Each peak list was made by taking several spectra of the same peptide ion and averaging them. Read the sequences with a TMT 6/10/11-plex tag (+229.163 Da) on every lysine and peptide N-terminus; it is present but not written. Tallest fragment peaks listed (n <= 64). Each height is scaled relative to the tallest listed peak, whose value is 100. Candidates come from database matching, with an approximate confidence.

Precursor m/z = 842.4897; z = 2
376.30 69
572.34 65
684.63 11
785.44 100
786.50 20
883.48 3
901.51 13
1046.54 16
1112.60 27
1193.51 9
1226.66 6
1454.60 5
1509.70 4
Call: ASALLVDFFDK - 99%
Calculated monoisotopic mass: 1682.9649 Da; Intensity explained: 89%; Protein match: Sucrose synthase 2 (SUS1, P49036); Protein positions: 723-733; Organism: Zea mays; Order taken from the database: A1-L4, L5-D7
Peak labels:
785.44,y4
376.30,y1
572.34,b4
1112.60,y7
786.50,y4 isotope
1046.54,b8
1193.51,b9
883.48,y5-17

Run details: Taxon: Zea mays. MS2 fragmentation method: CID. Fragment masses are of low resolution, good to about 0.5 m/z.